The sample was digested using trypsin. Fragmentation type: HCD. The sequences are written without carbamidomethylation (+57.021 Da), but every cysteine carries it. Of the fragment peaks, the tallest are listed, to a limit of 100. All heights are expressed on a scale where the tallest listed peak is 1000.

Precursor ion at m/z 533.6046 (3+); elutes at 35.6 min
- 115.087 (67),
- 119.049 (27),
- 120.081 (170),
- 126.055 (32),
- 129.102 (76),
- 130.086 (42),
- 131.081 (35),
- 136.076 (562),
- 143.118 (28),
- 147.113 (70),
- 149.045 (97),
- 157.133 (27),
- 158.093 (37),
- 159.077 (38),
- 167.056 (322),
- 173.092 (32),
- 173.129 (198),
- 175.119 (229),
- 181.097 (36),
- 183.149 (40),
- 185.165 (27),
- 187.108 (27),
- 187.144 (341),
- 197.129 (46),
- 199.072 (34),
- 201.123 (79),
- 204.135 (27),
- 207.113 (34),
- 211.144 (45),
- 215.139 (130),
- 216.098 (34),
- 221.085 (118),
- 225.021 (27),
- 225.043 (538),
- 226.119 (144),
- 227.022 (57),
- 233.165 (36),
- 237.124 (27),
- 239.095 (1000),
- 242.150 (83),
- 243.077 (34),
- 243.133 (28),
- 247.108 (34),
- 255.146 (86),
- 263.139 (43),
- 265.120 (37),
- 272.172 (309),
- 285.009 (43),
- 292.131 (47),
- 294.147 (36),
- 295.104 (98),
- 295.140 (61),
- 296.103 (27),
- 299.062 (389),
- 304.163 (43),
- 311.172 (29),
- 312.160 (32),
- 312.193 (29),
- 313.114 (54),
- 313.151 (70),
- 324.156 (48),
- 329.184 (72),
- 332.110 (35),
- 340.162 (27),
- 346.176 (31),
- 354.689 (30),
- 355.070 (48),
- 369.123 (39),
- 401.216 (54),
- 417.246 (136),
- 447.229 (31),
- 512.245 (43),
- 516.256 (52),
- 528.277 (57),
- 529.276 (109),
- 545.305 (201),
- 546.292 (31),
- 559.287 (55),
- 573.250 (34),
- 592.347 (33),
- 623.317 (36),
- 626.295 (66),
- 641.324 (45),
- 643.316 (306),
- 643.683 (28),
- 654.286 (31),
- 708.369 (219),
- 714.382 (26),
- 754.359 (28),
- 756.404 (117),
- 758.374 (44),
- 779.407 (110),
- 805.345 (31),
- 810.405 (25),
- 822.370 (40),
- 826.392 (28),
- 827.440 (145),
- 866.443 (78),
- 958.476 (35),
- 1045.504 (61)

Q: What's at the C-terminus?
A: It is arginine (R).

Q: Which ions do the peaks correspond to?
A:
mz,ion
158.09,y_1-NH3
175.12,y_1
187.14,a_2
197.13,b_2-H2O
215.14,b_2
255.15,y_2-NH3
272.17,y_2
311.17,b_3-H2O
312.16,b_3-NH3
313.15,y_5-H2O^2+
329.18,b_3
340.16,NPQ internal
401.22,y_3
512.25,y_4-NH3
529.28,y_4
623.32,b_6-H2O
626.30,y_5-NH3
641.32,b_6
643.32,y_5
754.36,b_7-H2O
756.40,y_6
810.41,y_7-NH3
826.39,b_8-NH3
827.44,y_7
958.48,y_8
1045.50,y_9

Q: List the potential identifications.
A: TINPQSMALNQEPR
Posterior probability: 0.99
Further peaks fit a co-eluting peptide: IQSEDYSAYQIER, charge 3, m/z 534.59; its peaks: b_2 242.15, y_2 304.16, y_3 417.25, y_4 545.31, b_5 573.25, y_5 708.37, y_6 779.41, y_7 866.44